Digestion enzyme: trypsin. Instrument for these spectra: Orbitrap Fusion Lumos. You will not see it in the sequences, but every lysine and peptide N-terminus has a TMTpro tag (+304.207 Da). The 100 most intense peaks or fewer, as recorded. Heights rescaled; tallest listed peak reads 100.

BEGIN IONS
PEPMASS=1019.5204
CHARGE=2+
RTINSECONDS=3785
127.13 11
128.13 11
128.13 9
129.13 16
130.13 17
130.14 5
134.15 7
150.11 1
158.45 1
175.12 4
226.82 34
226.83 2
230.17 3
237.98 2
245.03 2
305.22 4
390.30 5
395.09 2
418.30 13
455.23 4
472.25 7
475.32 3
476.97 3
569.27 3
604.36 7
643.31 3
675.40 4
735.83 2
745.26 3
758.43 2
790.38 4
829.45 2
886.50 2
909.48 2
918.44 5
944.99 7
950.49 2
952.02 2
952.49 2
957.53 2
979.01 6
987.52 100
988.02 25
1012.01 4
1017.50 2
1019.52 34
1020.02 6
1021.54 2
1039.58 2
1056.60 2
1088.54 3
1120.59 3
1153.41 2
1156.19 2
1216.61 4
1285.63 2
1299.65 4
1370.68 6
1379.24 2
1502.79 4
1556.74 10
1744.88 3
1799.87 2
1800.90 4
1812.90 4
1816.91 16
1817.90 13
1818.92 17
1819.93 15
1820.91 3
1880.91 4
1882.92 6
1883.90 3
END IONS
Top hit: LGEAM(ox)QAVQFGNPAER (confidence 0.99)
PTMs: oxidation on M5
Formula: C81[13C]7H141N23[15N]2O28S
Calculated monoisotopic mass: 2037.0274 Da
Explained intensity: 66%
What each peak is:
127.13  tag reporter
128.13  tag reporter
128.13  tag reporter
129.13  tag reporter
130.13  tag reporter
130.14  tag reporter
134.15  tag reporter
175.12  y1
305.22  cleaved tag
390.30  a1
418.30  b1
455.23  y4-NH3
472.25  y4
475.32  b2
569.27  y5-NH3
604.36  b3
643.31  y6
675.40  b4
758.43  b5-CH4SO
790.38  y7
918.44  y8
950.49  b6
957.53  b7-CH4SO
987.52  precursor-CH4SO++
988.02  precursor-CH4SO++ iso1
1017.50  y9
1019.52  precursor++
1020.02  precursor++ iso1
1021.54  b7
1056.60  b8-CH4SO
1088.54  y10
1120.59  b8
1216.61  y11
1299.65  y12-CH4SO
1370.68  y13-CH4SO
1502.79  b12-CH4SO
1556.74  y15-CH4SO